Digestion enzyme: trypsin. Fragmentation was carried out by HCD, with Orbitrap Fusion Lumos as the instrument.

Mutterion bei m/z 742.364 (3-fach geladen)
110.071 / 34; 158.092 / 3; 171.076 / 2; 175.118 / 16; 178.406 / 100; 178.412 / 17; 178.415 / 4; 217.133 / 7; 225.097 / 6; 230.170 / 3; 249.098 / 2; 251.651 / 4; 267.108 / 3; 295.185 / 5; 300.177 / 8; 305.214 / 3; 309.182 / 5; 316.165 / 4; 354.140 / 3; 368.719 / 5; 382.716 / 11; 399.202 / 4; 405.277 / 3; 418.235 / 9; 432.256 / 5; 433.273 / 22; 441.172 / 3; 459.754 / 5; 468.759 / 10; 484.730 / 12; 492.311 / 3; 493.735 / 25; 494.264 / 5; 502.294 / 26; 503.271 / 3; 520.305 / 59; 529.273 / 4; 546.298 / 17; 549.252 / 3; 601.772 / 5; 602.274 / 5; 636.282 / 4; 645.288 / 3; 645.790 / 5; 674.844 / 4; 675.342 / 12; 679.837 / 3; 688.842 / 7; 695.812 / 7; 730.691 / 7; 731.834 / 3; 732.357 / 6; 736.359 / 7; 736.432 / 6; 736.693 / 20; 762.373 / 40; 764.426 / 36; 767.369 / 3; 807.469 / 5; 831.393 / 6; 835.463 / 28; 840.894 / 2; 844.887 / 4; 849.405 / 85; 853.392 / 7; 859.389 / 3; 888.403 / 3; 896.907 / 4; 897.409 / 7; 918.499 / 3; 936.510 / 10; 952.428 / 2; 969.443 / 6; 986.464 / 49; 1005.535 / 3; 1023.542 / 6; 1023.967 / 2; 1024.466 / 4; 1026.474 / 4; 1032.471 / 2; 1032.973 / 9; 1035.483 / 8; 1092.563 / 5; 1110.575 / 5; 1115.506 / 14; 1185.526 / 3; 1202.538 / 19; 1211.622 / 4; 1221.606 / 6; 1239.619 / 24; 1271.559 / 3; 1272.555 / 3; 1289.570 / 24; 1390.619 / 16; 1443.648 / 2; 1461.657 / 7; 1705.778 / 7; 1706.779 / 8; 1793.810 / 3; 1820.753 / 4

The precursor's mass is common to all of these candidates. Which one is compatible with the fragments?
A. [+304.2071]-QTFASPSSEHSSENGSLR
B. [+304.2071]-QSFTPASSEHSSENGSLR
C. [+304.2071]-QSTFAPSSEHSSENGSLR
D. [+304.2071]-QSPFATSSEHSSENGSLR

D

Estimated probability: 99%
What each peak is: 175.12 y1; 432.26 y4; 546.30 y5; 675.34 y6; 762.37 y7; 849.41 y8; 986.46 y9; 493.74 y9(2+); 1115.51 y10; 1202.54 y11; 601.77 y11(2+); 1289.57 y12; 645.29 y12(2+); 1390.62 y13; 695.81 y13(2+); 1461.66 y14; 1705.78 y16; 853.39 y16(2+); 896.91 y17(2+); 433.27 b1; 520.31 b2; 764.43 b4; 835.46 b5; 936.51 b6; 1023.54 b7; 1110.58 b8; 1239.62 b9; 688.84 b10(2+); 732.36 b11(2+); 1793.81 b14; 897.41 b14(2+); 969.44 b16(2+); 158.09 y1-NH3; 529.27 y5-NH3; 831.39 y8-H2O; 484.73 y9-H2O(2+); 549.25 y10-H2O(2+); 1271.56 y12-H2O; 1272.56 y12-NH3; 636.28 y12-H2O(2+); 1443.65 y14-H2O; 502.29 b2-H2O; 918.50 b6-H2O; 1005.54 b7-H2O; 1092.56 b8-H2O; 1221.61 b9-H2O; 679.84 b10-H2O(2+); 888.40 b14-H2O(2+); 405.28 a1; 492.31 a2; 736.43 a4; 807.47 a5; 1211.62 a9; 736.36 parent-H2O(3+); 736.69 parent-NH3(3+); 225.10 internal-HS; 249.10 internal-EH-H2O; 267.11 internal-EH; 316.17 internal-PFA; 354.14 internal-SEH; 441.17 internal-SSEH; 110.07 imm H; 305.21 cleaved tag; 602.27 y11(2+) 13C; 1706.78 y16 13C